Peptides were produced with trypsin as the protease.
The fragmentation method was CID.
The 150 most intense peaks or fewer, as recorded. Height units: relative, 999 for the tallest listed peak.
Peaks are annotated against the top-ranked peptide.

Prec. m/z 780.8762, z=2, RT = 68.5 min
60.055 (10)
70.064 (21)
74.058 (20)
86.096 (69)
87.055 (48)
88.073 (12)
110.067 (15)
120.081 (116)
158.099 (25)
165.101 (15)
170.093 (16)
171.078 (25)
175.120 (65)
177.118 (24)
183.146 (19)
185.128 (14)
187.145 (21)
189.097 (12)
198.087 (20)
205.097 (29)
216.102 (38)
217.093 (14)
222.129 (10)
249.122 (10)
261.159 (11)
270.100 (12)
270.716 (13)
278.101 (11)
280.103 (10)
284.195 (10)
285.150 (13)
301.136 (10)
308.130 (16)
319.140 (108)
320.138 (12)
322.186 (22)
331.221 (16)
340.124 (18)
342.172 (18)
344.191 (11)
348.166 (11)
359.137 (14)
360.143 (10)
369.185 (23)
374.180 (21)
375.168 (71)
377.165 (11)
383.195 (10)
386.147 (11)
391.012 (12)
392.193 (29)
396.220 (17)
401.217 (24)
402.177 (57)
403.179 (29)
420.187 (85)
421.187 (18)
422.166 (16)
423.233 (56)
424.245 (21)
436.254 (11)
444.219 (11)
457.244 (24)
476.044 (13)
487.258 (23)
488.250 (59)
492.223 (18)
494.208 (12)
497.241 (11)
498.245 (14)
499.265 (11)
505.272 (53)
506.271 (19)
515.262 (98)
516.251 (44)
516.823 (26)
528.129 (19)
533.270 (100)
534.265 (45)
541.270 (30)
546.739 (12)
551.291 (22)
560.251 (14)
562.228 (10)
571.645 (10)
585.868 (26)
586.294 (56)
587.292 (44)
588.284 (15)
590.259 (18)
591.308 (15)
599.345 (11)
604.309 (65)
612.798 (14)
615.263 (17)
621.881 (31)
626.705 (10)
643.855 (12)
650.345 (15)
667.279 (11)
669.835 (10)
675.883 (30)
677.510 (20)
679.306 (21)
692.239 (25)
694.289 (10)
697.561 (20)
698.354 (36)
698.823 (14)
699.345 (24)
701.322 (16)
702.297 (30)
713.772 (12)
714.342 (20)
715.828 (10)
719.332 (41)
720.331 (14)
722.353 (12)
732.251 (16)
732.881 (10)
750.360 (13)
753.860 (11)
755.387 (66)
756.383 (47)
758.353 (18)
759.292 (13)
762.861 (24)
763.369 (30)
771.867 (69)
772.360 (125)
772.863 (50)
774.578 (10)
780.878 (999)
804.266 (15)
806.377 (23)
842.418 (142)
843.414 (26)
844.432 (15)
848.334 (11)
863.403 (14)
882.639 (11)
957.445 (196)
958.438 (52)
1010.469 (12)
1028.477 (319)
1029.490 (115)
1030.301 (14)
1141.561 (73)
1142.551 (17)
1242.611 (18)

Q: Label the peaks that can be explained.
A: y1 +R 175.120, y2 +F 322.186, y3 +T 423.233, y4 +Q 551.291, y5 +F 698.354, y6 +G 755.387, y7 +S 842.418, y8 +D 957.445, y9 +A 1028.477, y10 +L 1141.561, y11 +T 1242.611, b2 +FG 205.097, b3 +N 319.140, b4 +T 420.187, b5 +L 533.270, b6 +A 604.309, b7 +D 719.332, b8 +S 806.377, b9 +G 863.403, b10 +F 1010.469, y4-NH3 534.265, y11-H2O++ 612.798, y12-H2O++ 669.835, y13-NH3++ 698.823, b4-H2O 402.177, b5-H2O 515.262, b5-NH3 516.251, b6-H2O 586.294, b7-H2O 701.322, b7-NH3 702.297, a4 392.193, prec-H2O++ 771.867, prec-NH3++ 772.360, prec++ 780.878, int. LA 185.128, int. TF 249.122, immonium L/I 86.096, immonium N 87.055, immonium F 120.081, b4-H2O isotope 403.179, b4 isotope 421.187, b6-H2O isotope 587.292, b7 isotope 720.331, y6 isotope 756.383, prec-NH3++ isotope 772.863

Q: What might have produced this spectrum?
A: FGNTLADSGFQTFR (very high)